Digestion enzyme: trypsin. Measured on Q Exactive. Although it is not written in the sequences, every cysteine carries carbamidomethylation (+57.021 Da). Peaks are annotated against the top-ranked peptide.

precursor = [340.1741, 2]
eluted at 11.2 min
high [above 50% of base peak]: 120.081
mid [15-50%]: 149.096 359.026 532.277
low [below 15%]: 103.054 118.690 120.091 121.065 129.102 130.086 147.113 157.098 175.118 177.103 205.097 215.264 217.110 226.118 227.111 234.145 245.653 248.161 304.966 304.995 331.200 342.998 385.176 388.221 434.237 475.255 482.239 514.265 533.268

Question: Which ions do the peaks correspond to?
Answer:
* 147.113 = y1 +K
* 234.145 = y2 +S
* 331.200 = y3 +P
* 388.221 = y4 +G
* 475.255 = y5 +S
* 532.277 = y6 +G
* 205.097 = b2 +FG
* 129.102 = y1-18
* 130.086 = y1-17
* 514.265 = y6-18
* 177.103 = a2
* 120.081 = imm(F)

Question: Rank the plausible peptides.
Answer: FGSGPSK [secure]

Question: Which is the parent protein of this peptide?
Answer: Phosphoserine aminotransferase (serC, P9WQ73), residues 22 to 28.

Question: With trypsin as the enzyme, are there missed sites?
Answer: None were missed.